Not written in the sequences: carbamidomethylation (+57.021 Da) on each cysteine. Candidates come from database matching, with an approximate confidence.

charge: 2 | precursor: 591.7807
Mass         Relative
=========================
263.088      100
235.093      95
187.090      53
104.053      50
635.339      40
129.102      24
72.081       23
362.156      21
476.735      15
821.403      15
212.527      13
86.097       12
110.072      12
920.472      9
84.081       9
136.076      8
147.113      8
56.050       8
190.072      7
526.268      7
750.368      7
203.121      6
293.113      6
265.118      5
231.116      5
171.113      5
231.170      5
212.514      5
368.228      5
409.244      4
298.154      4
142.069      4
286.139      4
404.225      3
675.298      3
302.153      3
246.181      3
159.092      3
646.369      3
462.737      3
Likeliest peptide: MMVADPEYVK [99%]
Modifications: none
Formula: C52H83N11O16S2
Backbone bonds with an ion: 7 of 9
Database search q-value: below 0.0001
Protein match: homocitrate synthase (CNAG_00992, J9VTV3)
Residues: 305-314
Neutral mass: 1181.547 Da
Labelled peaks: 147.113 [y1+]; 246.181 [y2+]; 409.244 [y3+]; 635.339 [y5+]; 750.368 [y6+]; 821.403 [y7+]; 920.472 [y8+]; 263.088 [b2+]; 362.156 [b3+]; 129.102 [y1-H2O+]; 235.093 [a2+]; 171.113 [int VA]; 203.121 [int MV-CO]; 231.116 [int MV]; 265.118 [int EY-CO]; 286.139 [int VAD]; 293.113 [int EY]; 302.153 [int MVA]; 72.081 [Imm-V]; 84.081 [Imm-K-NH3]; 104.053 [Imm-M]; 136.076 [Imm-Y]

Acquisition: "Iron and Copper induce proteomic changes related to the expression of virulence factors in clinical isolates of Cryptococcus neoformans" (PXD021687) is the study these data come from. organism=Cryptococcus neoformans VNI. The sample: strain: clinical isolate 2807 (VNI); material: cytoplasmic protein extract of yeast cells; medium: minimal medium. The proteins were cleaved with trypsin. Instrument used: Q Exactive HF.